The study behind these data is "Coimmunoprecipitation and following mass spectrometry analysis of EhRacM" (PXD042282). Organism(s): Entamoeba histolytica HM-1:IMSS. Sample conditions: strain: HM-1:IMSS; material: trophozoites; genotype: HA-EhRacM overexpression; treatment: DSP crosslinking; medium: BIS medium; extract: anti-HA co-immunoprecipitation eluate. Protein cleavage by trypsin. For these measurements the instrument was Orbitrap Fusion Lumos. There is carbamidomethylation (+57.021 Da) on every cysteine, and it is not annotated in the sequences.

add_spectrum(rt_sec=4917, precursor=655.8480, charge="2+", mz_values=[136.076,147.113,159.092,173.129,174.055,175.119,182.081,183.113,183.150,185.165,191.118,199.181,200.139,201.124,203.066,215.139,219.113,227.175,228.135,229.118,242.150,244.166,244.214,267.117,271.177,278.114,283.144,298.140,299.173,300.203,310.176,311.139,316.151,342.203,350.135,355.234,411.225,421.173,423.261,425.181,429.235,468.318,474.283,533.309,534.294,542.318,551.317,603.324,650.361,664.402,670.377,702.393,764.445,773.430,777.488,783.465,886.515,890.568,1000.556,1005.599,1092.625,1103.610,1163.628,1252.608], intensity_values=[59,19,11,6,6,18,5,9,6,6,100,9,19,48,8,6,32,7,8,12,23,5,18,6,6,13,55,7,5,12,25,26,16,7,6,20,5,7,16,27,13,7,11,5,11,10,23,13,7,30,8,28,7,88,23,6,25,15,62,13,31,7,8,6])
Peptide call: FYNIAVEWLR - 99%
PTMs: none; Precursor mass error: -0.4 ppm; Bonds covered: 8 of 9; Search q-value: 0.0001; Observed mass: 1309.681 Da; Order not fixed by the main ion series: W8-L9
Labelled peaks: 175.119 y1 | 474.283 y3 | 603.324 y4 | 702.393 y5 | 773.430 y6 | 886.515 y7 | 1000.556 y8 | 1163.628 y9 | 311.139 b2 | 425.181 b3 | 271.177 y2-NH3 | 283.144 a2 | 299.173 int NIA | 136.076 Y immonium | 159.092 W immonium
Probable co-eluting peptide: AFSDLLIQIYK [z=2] - 147.113 y1 | 219.113 b2 | 310.176 y2 | 421.173 b4 | 423.261 y3 | 551.317 y4 | 664.402 y5 | 777.488 y6 | 890.568 y7 | 1005.599 y8 | 1092.625 y9